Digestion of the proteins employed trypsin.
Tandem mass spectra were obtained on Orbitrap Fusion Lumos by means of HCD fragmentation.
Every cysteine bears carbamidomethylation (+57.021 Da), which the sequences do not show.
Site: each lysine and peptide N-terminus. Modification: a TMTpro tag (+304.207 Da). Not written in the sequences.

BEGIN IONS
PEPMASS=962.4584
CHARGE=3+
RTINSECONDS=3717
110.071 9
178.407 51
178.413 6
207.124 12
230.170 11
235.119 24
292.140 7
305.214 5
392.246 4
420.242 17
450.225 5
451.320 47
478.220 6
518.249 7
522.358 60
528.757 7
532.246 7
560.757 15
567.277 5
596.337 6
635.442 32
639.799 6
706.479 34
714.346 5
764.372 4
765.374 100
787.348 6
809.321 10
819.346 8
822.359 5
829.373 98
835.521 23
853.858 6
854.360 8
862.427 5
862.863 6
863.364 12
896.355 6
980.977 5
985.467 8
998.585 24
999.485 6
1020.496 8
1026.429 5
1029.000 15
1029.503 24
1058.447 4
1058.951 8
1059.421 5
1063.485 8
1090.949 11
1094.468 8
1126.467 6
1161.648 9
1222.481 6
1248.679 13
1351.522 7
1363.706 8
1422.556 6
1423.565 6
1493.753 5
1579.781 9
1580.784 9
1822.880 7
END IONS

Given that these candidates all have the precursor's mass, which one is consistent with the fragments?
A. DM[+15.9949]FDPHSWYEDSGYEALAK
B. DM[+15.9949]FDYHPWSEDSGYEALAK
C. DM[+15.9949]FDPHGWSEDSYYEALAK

Result: C, DM[+15.9949]FDPHGWSEDSYYEALAK. The number of matched b and y ions is 14 for A, 11 for B and 21 for C.

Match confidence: 99%
Peak labels: 110.07 (H immonium); 207.12 (PH-CO internal); 235.12 (PH internal); 292.14 (PHG internal); 305.21 (whole tag); 392.25 (a1); 420.24 (b1); 451.32 (y1); 478.22 (PHGW internal); 522.36 (y2); 532.25 (b6++); 560.76 (b7++); 567.28 (b2); 635.44 (y3); 706.48 (y4); 714.35 (b3); 765.37 (b4-CH4SO); 819.35 (b11++); 829.37 (b4); 835.52 (y5); 853.86 (b12-H2O++); 854.36 (b12-H2O++ isotope); 862.43 (b5-CH4SO); 862.86 (b12++); 863.36 (b12++ isotope); 998.59 (y6); 999.49 (b6-CH4SO); 1020.50 (y15-NH3++); 1029.00 (y15++); 1029.50 (y15++ isotope); 1063.49 (b6); 1161.65 (y7); 1248.68 (y8); 1363.71 (y9); 1579.78 (y11); 1580.78 (y11 isotope); 1822.88 (y13)